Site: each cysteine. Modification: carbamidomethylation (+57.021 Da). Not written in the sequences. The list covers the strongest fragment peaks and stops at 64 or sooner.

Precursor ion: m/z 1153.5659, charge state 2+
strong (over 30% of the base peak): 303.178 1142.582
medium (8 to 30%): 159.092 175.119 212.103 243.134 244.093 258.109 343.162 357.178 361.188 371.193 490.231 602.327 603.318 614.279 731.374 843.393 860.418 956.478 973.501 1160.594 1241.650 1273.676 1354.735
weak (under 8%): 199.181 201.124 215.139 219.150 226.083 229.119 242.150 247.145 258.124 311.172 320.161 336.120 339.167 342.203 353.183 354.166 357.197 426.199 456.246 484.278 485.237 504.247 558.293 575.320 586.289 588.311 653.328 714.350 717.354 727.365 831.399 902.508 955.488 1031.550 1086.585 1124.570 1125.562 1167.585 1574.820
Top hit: VAWMEDGYLVPTLNEAVDQR
Match probability: 0.99
Monoisotopic mass: 2305.1049 Da
Share of listed intensity explained: 43%
Backbone bonds with an ion: 10 of 19
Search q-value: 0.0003
Protein match: DUF4015 domain-containing protein (HMPREF0397_1175, D5RD90)
Species: Fusobacterium nucleatum
Explained peaks: {"imm W": 159.092, "y1": 175.119, "y2": 303.178, "internal DGY": 336.120, "internal LNE-H2O": 339.167, "internal VDQ": 343.162, "internal LNE": 357.178, "b3": 357.197, "y5": 588.311, "y6": 717.354, "y7": 831.399, "y10-H2O": 1124.570, "y10-NH3": 1125.562, "y10": 1142.582, "y11": 1241.650, "y12": 1354.735, "y14": 1574.820}

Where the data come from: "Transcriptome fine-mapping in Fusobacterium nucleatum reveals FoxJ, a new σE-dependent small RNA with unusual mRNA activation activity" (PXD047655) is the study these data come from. Organism(s): Fusobacterium nucleatum subsp. nucleatum ATCC 23726. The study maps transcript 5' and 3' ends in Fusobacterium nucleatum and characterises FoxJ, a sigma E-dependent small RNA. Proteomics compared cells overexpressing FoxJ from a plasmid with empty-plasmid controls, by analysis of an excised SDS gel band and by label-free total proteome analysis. Protease: trypsin. Instrument and fragmentation method: Orbitrap Fusion, HCD.